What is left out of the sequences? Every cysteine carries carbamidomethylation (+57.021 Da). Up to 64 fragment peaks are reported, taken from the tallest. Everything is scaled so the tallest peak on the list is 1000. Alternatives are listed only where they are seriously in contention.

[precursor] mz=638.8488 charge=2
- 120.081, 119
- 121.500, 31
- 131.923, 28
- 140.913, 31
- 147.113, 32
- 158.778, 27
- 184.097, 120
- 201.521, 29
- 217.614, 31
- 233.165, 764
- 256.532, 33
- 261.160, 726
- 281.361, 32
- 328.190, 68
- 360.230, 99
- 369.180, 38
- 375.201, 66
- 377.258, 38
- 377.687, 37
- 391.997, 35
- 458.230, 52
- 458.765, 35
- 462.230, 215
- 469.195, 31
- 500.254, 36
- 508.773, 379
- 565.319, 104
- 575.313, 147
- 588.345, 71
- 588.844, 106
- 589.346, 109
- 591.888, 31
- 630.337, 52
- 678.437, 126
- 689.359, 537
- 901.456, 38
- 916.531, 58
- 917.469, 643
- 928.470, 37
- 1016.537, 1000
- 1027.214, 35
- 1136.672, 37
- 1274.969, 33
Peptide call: FIVK(+100.02)NLSNGGK
Chance of being right: 90%
PTMs: succinylation on K4
Elemental formula: C57H93N15O18
Theoretical neutral mass: 1275.6823 Da
Intensity explained: 80%
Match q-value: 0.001
Order not fixed by the main ion series: none
Annotation:
| m/z | ion |
|---|---|
| 120.081 | F immonium |
| 147.113 | y1 |
| 233.165 | a2 |
| 261.160 | b2 |
| 328.190 | int. VK(+100.02) |
| 360.230 | b3 |
| 375.201 | y4 |
| 462.230 | y5 |
| 500.254 | b8-NH3^2 |
| 508.773 | b8^2 |
| 565.319 | y10^2 |
| 575.313 | y6 |
| 588.345 | b4 |
| 630.337 | prec-NH3^2 |
| 689.359 | y7 |
| 917.469 | y8 |
| 1016.537 | b8 |

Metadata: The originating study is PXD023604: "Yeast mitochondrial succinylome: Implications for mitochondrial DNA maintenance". The sample under study is from Saccharomyces cerevisiae. The sample: material: mitochondria (mitoplasts); genotype: wild type; extract: anti-succinyllysine enrichment. Proteolytic enzyme: trypsin. Note that the data were acquired on LTQ Orbitrap Elite with HCD fragmentation.